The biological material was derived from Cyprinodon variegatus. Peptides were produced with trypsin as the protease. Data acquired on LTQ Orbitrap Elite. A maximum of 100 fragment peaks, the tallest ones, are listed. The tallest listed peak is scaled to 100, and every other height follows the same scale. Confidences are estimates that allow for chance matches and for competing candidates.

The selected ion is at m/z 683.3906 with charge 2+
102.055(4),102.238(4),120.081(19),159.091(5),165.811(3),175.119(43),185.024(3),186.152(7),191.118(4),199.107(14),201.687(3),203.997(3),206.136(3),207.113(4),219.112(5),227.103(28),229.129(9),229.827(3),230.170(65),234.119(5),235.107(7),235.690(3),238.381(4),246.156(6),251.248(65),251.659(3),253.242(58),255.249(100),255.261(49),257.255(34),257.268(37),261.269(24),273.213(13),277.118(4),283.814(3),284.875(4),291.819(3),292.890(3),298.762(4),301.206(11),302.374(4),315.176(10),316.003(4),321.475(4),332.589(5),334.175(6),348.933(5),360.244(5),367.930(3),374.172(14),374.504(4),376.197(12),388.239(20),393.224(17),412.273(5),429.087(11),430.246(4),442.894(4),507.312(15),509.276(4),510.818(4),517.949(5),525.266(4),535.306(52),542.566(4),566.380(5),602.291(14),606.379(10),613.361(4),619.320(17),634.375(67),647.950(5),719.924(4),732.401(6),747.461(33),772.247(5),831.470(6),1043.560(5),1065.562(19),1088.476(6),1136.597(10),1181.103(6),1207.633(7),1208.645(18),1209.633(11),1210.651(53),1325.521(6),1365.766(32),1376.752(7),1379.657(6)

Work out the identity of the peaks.
* 634.375 = b4+
* 230.170 = whole tag
* 535.306 = b3+
* 175.119 = y1+
* 747.461 = b5+
* 1365.766 = precursor+
* 388.239 = b2+
* 120.081 = imm. F
* 1065.562 = y9+
* 393.224 = y3+
* 619.320 = y5+
* 507.312 = a3+
* 602.291 = y5-NH3+
* 374.172 = int. PEF
* 273.213 = a1+
* 376.197 = y3-NH3+
* 301.206 = b1+
* 606.379 = a4+
* 229.129 = y2-NH3+
* 246.156 = y2+
* 831.470 = y7+
* 732.401 = y6+
* 334.175 = int. SFV
* 360.244 = a2+
* 102.055 = imm. E

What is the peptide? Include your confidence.
1. [+229.1629]-ASFVLPEFAR 99%

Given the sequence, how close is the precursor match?
The computed m/z is 683.3900; the error is therefore +0.8 ppm.

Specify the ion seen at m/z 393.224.
m/z 393.224, ion y3+, the last 3 residues (FAR), charge 1+.